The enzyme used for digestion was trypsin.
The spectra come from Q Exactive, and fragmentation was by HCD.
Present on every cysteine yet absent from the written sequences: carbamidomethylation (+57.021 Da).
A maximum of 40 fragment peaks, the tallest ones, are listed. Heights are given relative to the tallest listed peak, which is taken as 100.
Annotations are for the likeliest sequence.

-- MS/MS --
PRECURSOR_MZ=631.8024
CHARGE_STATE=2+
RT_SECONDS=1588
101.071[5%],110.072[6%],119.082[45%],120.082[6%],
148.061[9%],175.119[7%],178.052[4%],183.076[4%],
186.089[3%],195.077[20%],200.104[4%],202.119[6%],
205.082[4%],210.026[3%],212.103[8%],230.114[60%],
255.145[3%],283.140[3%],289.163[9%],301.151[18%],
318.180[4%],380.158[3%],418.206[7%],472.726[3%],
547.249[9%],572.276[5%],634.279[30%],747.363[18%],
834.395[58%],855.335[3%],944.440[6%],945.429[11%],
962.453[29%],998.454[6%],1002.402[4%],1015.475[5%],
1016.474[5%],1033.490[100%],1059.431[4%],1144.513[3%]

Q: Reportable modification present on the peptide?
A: No, none to report.

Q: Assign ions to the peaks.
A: imm(Q) at 101.071; y1 at 175.119; internal-QA at 200.104; a2 at 202.119; b2-H2O at 212.103; b2 at 230.114; b3-H2O at 283.140; y2 at 289.163; b3 at 301.151; y3 at 418.206; y8-H2O++ at 472.726; y4 at 547.249; y10-H2O++ at 572.276; y5 at 634.279; y6 at 747.363; y7 at 834.395; y8-H2O at 944.440; y8-NH3 at 945.429; y8 at 962.453; y9-H2O at 1015.475; y9-NH3 at 1016.474; y9 at 1033.490; y10-NH3 at 1144.513

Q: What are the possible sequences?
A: TQAQSLSEENR
Assignment confidence: 99%

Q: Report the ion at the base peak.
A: The identity of the m/z 1033.490 peak is y9: the last 9 residues (AQSLSEENR), charge 1+.

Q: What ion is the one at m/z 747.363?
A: mz=747.363; ion=y6; description=the last 6 residues (LSEENR), charge 1+